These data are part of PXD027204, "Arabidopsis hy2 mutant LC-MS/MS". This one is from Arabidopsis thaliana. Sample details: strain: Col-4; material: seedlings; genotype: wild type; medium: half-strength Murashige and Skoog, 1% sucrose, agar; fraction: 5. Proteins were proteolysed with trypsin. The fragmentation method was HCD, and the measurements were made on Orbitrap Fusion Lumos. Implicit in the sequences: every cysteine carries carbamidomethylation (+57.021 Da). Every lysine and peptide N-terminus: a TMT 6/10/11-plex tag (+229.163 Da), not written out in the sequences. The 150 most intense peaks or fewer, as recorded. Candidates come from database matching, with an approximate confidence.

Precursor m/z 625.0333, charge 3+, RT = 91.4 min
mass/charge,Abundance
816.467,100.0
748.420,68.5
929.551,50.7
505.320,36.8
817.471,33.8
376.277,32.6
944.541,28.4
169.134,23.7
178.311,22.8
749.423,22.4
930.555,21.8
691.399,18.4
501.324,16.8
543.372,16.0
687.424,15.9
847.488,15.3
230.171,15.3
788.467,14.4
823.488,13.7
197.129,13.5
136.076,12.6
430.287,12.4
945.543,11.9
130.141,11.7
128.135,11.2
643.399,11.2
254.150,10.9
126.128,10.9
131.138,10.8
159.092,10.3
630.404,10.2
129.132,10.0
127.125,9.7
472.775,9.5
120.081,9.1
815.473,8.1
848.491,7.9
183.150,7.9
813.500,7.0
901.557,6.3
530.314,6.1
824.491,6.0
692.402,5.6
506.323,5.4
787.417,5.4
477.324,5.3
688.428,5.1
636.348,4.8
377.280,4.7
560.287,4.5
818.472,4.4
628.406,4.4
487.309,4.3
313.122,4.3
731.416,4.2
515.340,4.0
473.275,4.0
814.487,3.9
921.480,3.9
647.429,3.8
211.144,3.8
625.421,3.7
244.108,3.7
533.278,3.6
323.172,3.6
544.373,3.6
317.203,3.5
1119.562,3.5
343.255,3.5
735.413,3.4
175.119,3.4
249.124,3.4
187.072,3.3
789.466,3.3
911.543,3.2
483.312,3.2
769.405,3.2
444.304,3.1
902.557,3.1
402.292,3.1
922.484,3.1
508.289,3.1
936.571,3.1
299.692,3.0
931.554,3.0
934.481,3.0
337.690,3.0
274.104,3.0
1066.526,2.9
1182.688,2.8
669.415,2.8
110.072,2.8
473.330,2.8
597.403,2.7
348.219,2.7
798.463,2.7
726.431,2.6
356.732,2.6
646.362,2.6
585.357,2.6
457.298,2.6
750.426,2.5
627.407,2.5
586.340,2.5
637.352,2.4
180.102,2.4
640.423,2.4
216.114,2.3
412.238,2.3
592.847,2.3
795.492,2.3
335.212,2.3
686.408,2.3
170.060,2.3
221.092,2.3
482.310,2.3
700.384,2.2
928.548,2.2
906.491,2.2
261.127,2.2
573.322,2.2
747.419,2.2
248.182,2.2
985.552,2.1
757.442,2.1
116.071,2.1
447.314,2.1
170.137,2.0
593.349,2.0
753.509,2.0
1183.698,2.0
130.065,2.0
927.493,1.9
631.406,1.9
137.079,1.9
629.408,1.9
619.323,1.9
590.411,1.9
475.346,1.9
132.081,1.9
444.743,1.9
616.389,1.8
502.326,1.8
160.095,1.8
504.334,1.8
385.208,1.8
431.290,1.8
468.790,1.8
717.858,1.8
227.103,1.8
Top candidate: SIISGELPVGWEK
Chance of being right: 0.99
Modified residues: only the fixed ones; Theoretical neutral mass: 1872.0762 Da; Mass error: +1.0 ppm; Cleavages seen: 12 of 12; Order taken from the database: none
Assigned peaks: b6 = 816.467, y4 = 748.420, b7 = 929.551, y2 = 505.320, b6+i = 817.471, y1 = 376.277, y6 = 944.541, internal-PV-28 = 169.134, y4+i = 749.423, b7+i = 930.555, y3 = 691.399, b3 = 543.372, b5 = 687.424, y5 = 847.488, whole tag = 230.171, a6 = 788.467, internal-PV = 197.129, b2 = 430.287, y6+i = 945.543, tag reporter = 130.141, tag reporter = 128.135, internal-PVG = 254.150, tag reporter = 126.128, tag reporter = 131.138, imm(W) = 159.092, b4 = 630.404, tag reporter = 129.132, tag reporter = 127.125, y6^2 = 472.775, y5+i = 848.491, internal-LP-28 = 183.150, a7 = 901.557, y3+i = 692.402, y2+i = 506.323, b5+i = 688.428, y1+i = 377.280, b6+2i = 818.472, y2-18 = 487.309, y6^2+i = 473.275, internal-LP = 211.144, internal-GW = 244.108, b3+i = 544.373, b1 = 317.203, internal-GE = 187.072, a6+i = 789.466, b7-18 = 911.543, a7+i = 902.557, a2 = 402.292, b7+2i = 931.554, y3-17^2 = 337.690, internal-SGE = 274.104, b10 = 1182.688, b5-18 = 669.415, b6-18 = 798.463, y4+2i = 750.426, internal-GW-28 = 216.114, internal-PV-28+i = 170.137, b10+i = 1183.698, b4+i = 631.406, imm(W)+i = 160.095, b2+i = 431.290